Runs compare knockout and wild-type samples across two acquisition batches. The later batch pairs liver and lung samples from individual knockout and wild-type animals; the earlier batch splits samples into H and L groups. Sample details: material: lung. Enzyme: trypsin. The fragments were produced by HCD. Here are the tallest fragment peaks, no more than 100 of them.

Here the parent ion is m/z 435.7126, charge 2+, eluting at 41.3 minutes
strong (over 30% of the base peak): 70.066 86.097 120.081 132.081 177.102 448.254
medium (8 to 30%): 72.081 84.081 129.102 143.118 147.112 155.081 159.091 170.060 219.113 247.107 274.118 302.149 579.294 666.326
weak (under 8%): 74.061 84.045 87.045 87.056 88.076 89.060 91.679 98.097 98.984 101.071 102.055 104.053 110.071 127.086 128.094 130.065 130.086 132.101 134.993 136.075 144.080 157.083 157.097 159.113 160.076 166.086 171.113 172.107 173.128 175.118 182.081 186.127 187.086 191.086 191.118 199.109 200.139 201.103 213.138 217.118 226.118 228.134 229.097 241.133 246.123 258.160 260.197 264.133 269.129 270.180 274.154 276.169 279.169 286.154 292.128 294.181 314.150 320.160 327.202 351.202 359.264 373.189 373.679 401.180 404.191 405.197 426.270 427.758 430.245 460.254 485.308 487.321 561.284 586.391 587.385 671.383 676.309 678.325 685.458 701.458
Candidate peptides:
1) [+57.0215]-FSMPGFK [0.90]
Modified residues: carbamidomethylation on the N-terminus
Molecular formula: C41H59N9O10S
Matched intensity: 51%
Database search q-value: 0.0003
Observed mass: 869.411 Da
Peak annotations: 147.112 = y_1, 294.181 = y_2, 351.202 = y_3, 448.254 = y_4, 579.294 = y_5, 666.326 = y_6, 292.128 = b_2, 129.102 = y_1-H2O, 130.086 = y_1-NH3, 276.169 = y_2-H2O, 430.245 = y_4-H2O, 274.118 = b_2-H2O, 177.102 = a_1, 264.133 = a_2, 127.086 = internal-PG-CO, 155.081 = internal-PG, 302.149 = internal-PGF, 70.066 = P immonium, 84.081 = K-NH3 immonium, 104.053 = M immonium, 120.081 = F immonium